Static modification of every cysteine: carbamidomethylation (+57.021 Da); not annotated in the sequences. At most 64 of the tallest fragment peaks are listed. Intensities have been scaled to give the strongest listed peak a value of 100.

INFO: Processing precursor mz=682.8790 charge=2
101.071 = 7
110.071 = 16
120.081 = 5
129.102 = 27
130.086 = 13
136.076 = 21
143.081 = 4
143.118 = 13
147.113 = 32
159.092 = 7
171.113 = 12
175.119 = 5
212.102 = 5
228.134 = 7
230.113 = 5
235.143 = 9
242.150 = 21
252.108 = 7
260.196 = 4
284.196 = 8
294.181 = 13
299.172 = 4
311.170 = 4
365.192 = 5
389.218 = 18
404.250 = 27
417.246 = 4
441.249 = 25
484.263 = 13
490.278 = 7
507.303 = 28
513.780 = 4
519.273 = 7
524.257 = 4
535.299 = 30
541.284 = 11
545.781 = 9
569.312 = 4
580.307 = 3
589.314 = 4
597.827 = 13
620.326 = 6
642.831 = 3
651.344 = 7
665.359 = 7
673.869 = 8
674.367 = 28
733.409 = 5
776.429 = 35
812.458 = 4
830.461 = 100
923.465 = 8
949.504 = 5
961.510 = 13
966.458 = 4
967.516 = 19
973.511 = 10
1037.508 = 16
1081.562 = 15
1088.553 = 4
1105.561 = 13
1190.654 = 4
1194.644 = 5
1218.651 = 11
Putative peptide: GLLNHPLTDSGLK 0.99
Modified residues: none | Elemental formula: C60H101N17O19 | Monoisotopic mass: 1363.7460 Da | Intensity explained: 64% | Cleavages seen: 10 of 12 | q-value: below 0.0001
Peak assignments: y8+ (830.461) | y1+ (147.113) | b5+ (535.299) | a5+ (507.303) | precursor-NH3++ (674.367) | y4+ (404.250) | y1-H2O+ (129.102) | y9+ (967.516) | imm(H) (110.071) | y10+ (1081.562) | b9+ (961.510) | b11+ (1105.561) | y11++ (597.827) | y1-NH3+ (130.086) | a2+ (143.118) | y9++ (484.263) | b2+ (171.113) | b12+ (1218.651) | y10++ (541.284) | b3+ (284.196) | precursor-H2O++ (673.869) | NH internal (252.108) | LN internal (228.134) | y5+ (519.273) | y6+ (620.326) | y7+ (733.409) | y9-H2O+ (949.504) | LNH internal (365.192) | y11+ (1194.644) | y11-NH3++ (589.314) | y2+ (260.196) | a12+ (1190.654)

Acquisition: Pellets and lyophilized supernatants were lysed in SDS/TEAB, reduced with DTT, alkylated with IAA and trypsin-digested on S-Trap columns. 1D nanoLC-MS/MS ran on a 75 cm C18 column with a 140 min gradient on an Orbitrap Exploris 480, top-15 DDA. Proteins were proteolysed with trypsin. MS/MS on Orbitrap Exploris 480, fragmentation by HCD.